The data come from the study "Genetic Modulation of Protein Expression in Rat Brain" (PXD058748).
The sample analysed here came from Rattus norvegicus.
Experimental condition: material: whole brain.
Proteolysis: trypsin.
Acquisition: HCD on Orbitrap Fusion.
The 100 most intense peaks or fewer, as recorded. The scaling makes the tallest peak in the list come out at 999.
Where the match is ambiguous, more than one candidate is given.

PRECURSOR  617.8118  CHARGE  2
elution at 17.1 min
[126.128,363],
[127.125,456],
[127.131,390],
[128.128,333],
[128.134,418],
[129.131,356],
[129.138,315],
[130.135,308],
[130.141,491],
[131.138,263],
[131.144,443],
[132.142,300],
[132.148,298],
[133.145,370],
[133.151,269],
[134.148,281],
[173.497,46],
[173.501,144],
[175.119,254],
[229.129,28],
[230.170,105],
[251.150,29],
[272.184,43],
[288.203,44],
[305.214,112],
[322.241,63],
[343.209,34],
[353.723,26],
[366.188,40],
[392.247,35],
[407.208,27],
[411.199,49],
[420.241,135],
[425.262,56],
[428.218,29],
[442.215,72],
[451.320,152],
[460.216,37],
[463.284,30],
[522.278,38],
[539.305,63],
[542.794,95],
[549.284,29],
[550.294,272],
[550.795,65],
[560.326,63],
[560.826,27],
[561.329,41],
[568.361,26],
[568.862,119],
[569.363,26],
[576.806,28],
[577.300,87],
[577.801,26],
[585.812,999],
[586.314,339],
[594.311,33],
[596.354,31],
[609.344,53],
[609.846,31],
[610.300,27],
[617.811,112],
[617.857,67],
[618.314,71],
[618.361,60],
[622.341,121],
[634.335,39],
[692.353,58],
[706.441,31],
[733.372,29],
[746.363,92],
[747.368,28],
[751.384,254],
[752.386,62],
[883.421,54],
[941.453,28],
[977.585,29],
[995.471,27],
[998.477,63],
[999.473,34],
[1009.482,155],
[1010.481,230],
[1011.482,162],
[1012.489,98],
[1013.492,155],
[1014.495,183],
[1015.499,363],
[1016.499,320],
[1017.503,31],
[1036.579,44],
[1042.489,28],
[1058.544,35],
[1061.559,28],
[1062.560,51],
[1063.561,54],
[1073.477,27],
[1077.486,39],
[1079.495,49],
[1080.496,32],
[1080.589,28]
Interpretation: (tmtpro)-DEM(ox)NHLR - 0.90
Theoretical neutral mass: 1233.6097 Da
Precursor error: -0.5 ppm
Backbone bonds with an ion: 6 of 6
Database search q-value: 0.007
Neutral mass: 1233.609 Da
Fragment assignments:
585.81: prec-CH4SO²⁺
130.14: tag reporter
127.13: tag reporter
131.14: tag reporter
128.13: tag reporter
127.13: tag reporter
133.15: tag reporter
126.13: tag reporter
129.13: tag reporter
586.31: prec-CH4SO²⁺ isotope
128.13: tag reporter
129.14: tag reporter
130.14: tag reporter
132.14: tag reporter
132.15: tag reporter
134.15: tag reporter
133.15: tag reporter
131.14: tag reporter
751.38: y6-CH4SO
175.12: y1
420.24: b1
622.34: y5-CH4SO
305.21: whole tag
617.81: prec²⁺
746.36: b4-CH4SO
618.31: prec²⁺ isotope
539.31: y4
752.39: y6-CH4SO isotope
425.26: y3
883.42: b5-CH4SO
288.20: y2
522.28: y4-NH3
392.25: a1
549.28: b2
747.37: b4-CH4SO isotope
1042.49: b6-H2O